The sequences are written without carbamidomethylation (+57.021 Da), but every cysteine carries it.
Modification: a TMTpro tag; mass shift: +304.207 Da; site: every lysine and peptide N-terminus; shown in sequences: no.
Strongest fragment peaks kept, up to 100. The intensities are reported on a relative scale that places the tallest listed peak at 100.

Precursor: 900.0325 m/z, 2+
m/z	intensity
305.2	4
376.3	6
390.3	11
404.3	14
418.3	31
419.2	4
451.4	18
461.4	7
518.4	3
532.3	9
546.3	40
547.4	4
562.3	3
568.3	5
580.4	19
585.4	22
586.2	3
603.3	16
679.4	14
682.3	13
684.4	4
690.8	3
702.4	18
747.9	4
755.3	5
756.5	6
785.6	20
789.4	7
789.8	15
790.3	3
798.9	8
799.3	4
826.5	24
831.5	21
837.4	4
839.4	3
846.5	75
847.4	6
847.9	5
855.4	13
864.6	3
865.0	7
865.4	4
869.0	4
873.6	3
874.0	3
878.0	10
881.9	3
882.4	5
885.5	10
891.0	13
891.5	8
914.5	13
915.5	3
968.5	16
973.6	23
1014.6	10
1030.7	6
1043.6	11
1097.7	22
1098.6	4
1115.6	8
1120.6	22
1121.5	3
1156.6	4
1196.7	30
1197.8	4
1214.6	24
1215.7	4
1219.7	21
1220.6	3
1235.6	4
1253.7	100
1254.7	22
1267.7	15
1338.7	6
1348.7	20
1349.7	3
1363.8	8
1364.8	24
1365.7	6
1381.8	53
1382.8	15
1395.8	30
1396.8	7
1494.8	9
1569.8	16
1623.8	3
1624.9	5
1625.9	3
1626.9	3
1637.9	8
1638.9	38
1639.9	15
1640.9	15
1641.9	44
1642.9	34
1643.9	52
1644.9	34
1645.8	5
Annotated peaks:
| m/z | ion |
|---|---|
| 451.4 | y1 |
| 580.4 | y2 |
| 679.4 | y3 |
| 826.5 | y4 |
| 968.5 | y6 |
| 1097.7 | y7 |
| 1196.7 | y8 |
| 1267.7 | y9 |
| 1338.7 | y10 |
| 1395.8 | y11 |
| 404.3 | b1 |
| 461.4 | b2 |
| 532.3 | b3 |
| 603.3 | b4 |
| 702.4 | b5 |
| 831.5 | b6 |
| 973.6 | b8 |
| 1120.6 | b9 |
| 1219.7 | b10 |
| 1348.7 | b11 |
| 562.3 | y2-H2O |
| 585.4 | b4-H2O |
| 684.4 | b5-H2O |
| 376.3 | a1 |
| 891.0 | precursor-H2O^2+ |
| 586.2 | b4-H2O iso1 |
| 1098.6 | y7 iso1 |
| 1121.5 | b9 iso1 |
| 1197.8 | y8 iso1 |
| 1220.6 | b10 iso1 |
| 1349.7 | b11 iso1 |
| 1396.8 | y11 iso1 |
Proposed sequence: VGAAVEAAFVEK
Estimated confidence: secure
Error: +1.0 ppm | Share of listed intensity explained: 31% | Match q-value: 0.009 | Protein: Glutamyl-tRNA(Gln) amidotransferase subunit A (gatA, A0ABY3WLT0) | Residues: 476-487 | Species: Streptomyces formicae

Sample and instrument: The sample material stems from Streptomyces formicae. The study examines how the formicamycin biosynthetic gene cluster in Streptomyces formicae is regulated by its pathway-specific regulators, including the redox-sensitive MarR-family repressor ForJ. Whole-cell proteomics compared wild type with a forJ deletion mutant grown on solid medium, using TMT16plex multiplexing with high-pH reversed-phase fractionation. Sample details: material: whole-cell biomass; medium: SFM agar; time: 5 days growth. Peptides were generated by digestion with trypsin. Acquisition details: instrument Orbitrap Eclipse, fragmentation CID. Fragment tolerance: 0.5 m/z.